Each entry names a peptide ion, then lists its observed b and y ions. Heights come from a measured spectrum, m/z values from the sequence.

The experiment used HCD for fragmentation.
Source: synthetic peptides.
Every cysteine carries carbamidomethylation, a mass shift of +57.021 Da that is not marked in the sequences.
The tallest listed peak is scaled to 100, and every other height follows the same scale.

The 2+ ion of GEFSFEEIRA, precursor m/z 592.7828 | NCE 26
187.071 34 b2
246.156 16 y2
334.140 18 b3
359.240 14 y3
382.701 9 y6^2
421.172 12 b4
426.217 2 y7^2
488.283 25 y4
499.751 32 y8^2
548.259 2 b9^2
568.240 2 b5
617.325 57 y5
697.283 1 b6
764.394 73 y6
826.325 2 b7
851.426 100 y7
939.409 1 b8
998.494 46 y8

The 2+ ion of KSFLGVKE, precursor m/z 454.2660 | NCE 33
148.060 42 y1
216.134 12 b2
276.155 100 y2
363.203 6 b3
375.224 9 y3
432.245 36 y4
476.287 24 b4
533.308 15 b5
545.329 30 y5
632.377 48 b6
692.398 33 y6
760.472 9 b7
779.430 76 y7

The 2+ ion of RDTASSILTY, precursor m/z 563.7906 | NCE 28
182.081 37 y1
283.129 61 y2
366.188 8 b7^2
396.213 3 y3
422.730 7 b8^2
473.254 22 b9^2
531.252 2 b5
618.284 20 b6
731.368 69 b7
844.452 100 b8
945.500 21 b9

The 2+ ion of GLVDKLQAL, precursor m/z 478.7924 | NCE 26
132.102 34 y1
171.113 45 b2
203.139 28 y2
270.181 9 b3
331.198 4 y3
377.727 3 b7^2
393.740 21 y7^2
413.245 2 b8^2
444.282 3 y4
450.282 2 y8^2
513.303 2 b5
572.377 10 y5
626.387 8 b6
687.404 79 y6
754.446 27 b7
786.472 100 y7
825.483 26 b8

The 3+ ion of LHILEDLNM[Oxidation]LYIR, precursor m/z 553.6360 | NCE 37
175.119 35 y1
251.150 100 b2
288.203 26 y2
364.234 58 b3
451.266 80 y3
477.318 13 b4
548.279 3 b9^2
564.350 58 y4
606.361 10 b5
711.386 15 y5
721.388 46 b6
825.429 9 y6
834.472 14 b7
948.515 10 b8

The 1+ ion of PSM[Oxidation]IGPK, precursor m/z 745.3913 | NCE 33
147.113 16 y1
185.092 8 b2
244.166 29 y2
301.187 100 y3
332.127 55 b3
414.271 44 y4
445.212 17 b4
502.233 10 b5
561.307 9 y5
648.339 6 y6

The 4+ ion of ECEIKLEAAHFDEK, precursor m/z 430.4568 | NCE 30
147.113 52 y1
269.629 2 y4^2
276.155 100 y2
290.081 20 b2
338.158 24 y5^2
373.677 9 y6^2
391.182 31 y3
396.540 26 y10^3
409.196 26 y7^2
419.123 3 b3
434.235 13 y11^3
473.717 19 y8^2
530.259 36 y9^2
530.592 11 y13^3
538.251 63 y4
594.306 33 y10^2
675.310 24 y5
746.347 18 y6
817.384 26 y7
946.427 16 y8
1059.510 9 y9

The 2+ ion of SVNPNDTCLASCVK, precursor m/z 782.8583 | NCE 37
147.113 35 y1
187.108 92 b2
246.181 30 y2
301.151 14 b3
406.212 42 y3
493.244 100 y4
564.281 88 y5
632.787 26 y11^2
677.365 51 y6
837.396 64 y7
938.443 52 y8
1053.470 64 y9
1167.513 46 y10
1264.566 59 y11

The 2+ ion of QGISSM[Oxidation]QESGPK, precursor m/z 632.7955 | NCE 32
147.113 3 y1
186.087 43 b2
244.166 16 y2
299.171 46 b3
301.187 24 y3
386.203 3 b4
388.219 42 y4
396.681 10 y7^2
440.197 12 y8^2
483.713 21 y9^2
517.262 21 y5
540.255 5 y10^2
645.320 36 y6
792.356 29 y7
877.372 2 b8
879.388 48 y8
966.420 100 y9
1021.425 2 b10
1079.504 13 y10
1136.525 12 y11

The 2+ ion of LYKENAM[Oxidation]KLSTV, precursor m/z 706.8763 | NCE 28
219.134 26 y2
277.155 27 b2
306.166 11 y3
405.250 11 b3
534.292 27 b4
547.345 15 y5
554.297 25 b9^2
568.803 100 y10^2
597.813 33 b10^2
648.335 37 b5
650.334 38 y11^2
765.417 12 y7
879.460 24 y8
994.503 19 b8
1008.503 32 y9
1107.587 29 b9
1136.598 34 y10
1194.619 18 b10

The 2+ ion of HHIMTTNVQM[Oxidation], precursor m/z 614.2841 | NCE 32
166.053 100 y1
275.125 36 b2
294.112 17 y2
388.209 21 b3
467.732 11 b8^2
519.250 11 b4
620.297 11 b5
721.345 12 b6
835.388 45 b7
934.456 34 b8
1062.515 19 b9

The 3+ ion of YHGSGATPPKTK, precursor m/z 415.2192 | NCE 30
147.113 5 y1
248.160 18 y2
285.684 42 y5^2
301.130 42 b2
337.648 1 b7^2
358.151 6 b3
376.255 7 y3
445.183 2 b4
473.308 74 y4
502.204 14 b5
540.793 2 y11^2
570.361 100 y5
573.242 59 b6
671.409 6 y6
674.289 16 b7